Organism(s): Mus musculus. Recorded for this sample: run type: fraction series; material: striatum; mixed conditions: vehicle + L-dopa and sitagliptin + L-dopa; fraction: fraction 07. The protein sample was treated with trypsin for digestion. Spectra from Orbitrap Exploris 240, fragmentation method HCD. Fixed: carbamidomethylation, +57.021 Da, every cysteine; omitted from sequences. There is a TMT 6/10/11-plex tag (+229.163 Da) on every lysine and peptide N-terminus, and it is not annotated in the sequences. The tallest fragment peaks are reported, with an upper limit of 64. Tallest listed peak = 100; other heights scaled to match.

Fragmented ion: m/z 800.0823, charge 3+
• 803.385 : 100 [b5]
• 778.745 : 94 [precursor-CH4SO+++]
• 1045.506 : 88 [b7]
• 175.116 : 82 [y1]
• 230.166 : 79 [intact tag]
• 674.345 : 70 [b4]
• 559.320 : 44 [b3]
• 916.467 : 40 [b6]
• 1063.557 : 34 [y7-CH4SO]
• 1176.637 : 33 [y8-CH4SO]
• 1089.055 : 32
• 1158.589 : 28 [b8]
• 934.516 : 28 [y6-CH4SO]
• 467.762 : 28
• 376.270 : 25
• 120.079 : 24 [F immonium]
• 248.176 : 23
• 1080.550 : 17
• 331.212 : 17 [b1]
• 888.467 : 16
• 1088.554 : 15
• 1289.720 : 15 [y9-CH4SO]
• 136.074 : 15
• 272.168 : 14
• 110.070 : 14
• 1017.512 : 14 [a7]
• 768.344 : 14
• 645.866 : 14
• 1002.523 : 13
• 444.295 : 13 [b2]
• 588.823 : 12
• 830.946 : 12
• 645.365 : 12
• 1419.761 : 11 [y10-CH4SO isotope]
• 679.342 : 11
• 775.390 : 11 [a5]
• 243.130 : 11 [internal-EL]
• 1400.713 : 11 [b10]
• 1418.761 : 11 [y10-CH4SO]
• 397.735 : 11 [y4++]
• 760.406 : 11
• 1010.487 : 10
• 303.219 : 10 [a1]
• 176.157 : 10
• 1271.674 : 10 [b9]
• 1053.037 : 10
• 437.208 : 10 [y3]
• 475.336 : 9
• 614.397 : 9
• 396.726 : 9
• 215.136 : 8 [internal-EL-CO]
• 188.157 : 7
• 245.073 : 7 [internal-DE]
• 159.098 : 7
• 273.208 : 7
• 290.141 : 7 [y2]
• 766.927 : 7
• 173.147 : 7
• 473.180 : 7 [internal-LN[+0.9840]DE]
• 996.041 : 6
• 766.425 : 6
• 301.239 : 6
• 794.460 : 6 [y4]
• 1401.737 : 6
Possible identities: {"TLN[+0.9840]DELEIIEGM[+15.9949]KFDR": "99%"}
Modifications: deamidation on N3 and oxidation on M12; Calculated monoisotopic mass: 2397.2503 Da; Matched intensity: 69%; Bond coverage: 14 of 15; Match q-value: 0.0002; From protein: 60 kDa heat shock protein, mitochondrial (Hspd1, P63038); Residues: 206-221; Species: Mus musculus